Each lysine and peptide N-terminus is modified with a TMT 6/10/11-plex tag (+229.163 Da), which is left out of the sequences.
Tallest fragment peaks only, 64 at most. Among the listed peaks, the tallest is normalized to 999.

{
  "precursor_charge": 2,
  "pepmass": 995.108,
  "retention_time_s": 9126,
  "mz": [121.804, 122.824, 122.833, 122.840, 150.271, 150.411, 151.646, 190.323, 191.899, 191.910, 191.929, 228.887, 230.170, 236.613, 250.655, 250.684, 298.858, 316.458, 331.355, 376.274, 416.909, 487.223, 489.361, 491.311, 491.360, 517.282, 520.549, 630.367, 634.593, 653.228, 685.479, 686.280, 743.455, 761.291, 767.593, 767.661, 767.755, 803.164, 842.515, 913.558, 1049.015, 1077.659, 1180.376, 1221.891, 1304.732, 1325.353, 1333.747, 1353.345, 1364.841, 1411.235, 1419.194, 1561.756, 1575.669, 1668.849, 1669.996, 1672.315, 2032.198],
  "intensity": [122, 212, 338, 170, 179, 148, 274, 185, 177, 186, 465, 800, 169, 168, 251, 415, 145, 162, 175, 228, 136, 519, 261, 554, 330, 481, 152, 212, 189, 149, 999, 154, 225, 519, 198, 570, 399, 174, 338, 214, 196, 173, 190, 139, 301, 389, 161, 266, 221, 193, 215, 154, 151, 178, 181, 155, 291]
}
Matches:
1) TADILVALYDPVLK (99%)
PTMs: only the fixed ones
Elemental formula: C88[13C]8H159N17[15N]2O25
Theoretical neutral mass: 1988.1964 Da
Backbone bonds with an ion: 8 of 13
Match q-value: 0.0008
Measured neutral mass: 1988.201 Da
Residues whose order the peaks leave open: T1-D3, L8-D10, P11-V12
Matched peaks:
376.274  y1
489.361  y2
685.479  y4
517.282  b3
630.367  b4
743.455  b5
842.515  b6
913.558  b7
1304.732  b10
230.170  cleaved tag

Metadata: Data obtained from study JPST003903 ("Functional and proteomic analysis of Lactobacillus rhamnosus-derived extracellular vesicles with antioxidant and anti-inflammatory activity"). organism=Lacticaseibacillus rhamnosus. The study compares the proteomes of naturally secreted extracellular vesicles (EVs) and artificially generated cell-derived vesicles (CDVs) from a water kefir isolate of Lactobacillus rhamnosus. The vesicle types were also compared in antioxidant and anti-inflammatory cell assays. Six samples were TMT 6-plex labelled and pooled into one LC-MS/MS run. Sample conditions: strain: BS-Pro-8 (KCTC 15876BP); material: bacterial vesicles (extracellular vesicles and cell-derived vesicles, pooled); method: TMT 6-plex, nano-LC C18, Orbitrap Exploris 480; tmt channels: extracellular vesicles and cell-derived vesicles. Protease: trypsin. Peptide fragmentation: HCD.